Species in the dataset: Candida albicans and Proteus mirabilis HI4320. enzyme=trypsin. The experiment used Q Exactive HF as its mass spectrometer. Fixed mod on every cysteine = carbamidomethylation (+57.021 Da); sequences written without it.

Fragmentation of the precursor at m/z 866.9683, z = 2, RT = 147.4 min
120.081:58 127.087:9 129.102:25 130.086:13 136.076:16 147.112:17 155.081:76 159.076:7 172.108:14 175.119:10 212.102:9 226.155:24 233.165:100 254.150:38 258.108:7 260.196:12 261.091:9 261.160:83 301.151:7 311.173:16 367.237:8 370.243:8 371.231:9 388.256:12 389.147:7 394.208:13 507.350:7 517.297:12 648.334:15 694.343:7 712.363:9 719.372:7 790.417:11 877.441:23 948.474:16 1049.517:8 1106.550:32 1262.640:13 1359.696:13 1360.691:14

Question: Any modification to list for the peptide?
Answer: The answer is no.

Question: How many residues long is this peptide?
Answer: The peptide has 17 residues.

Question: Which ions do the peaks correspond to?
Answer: imm. F = 120.081 | PG-CO internal = 127.087 | y(1)-H2O = 129.102 | y(1)-NH3 = 130.086 | y(1) = 147.112 | PG internal = 155.081 | GT internal = 159.076 | a(2) = 233.165 | PGV internal = 254.150 | EQ internal = 258.108 | y(2) = 260.196 | ME internal = 261.091 | b(2) = 261.160 | ASAA internal = 301.151 | PGVG internal = 311.173 | y(3)-H2O = 370.243 | y(3)-NH3 = 371.231 | y(3) = 388.256 | MEQ internal = 389.147 | y(4) = 517.297 | y(5) = 648.334 | y(6) = 719.372 | y(7) = 790.417 | y(8) = 877.441 | y(9) = 948.474 | y(10) = 1049.517 | y(11) = 1106.550 | y(13) = 1262.640 | y(14) = 1359.696 | y(14) iso1 = 1360.691

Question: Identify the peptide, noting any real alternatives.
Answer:
1. LFLPGVGTASAAMEQLK (prob. 0.99)